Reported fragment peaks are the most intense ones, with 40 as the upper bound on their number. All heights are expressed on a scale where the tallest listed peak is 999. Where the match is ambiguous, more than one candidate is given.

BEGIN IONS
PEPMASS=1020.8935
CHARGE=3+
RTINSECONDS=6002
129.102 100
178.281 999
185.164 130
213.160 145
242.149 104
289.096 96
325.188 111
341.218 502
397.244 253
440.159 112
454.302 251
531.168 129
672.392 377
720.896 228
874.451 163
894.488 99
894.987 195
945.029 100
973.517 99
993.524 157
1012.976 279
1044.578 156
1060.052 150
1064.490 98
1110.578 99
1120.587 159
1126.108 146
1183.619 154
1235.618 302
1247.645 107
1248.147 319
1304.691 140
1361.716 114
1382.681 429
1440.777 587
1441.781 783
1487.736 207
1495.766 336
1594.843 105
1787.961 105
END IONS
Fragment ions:
1440.777,y12+
720.896,y12++
1787.961,y15+
894.488,y15++
1247.645,y21++
213.160,b2+
341.218,b3+
454.302,b4+
185.164,a2+
325.188,internal-PLN
894.987,y15++ M+1
1441.781,y12+ M+1
Peptide call: LVQLIEDYSLVSFIPLNIQDKESIQR
Confidence: weak
Next best: none

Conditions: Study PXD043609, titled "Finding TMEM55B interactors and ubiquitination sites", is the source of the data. Organism: Homo sapiens. Proteolytic enzyme: trypsin. How were the spectra acquired? On Orbitrap Fusion Lumos, using HCD.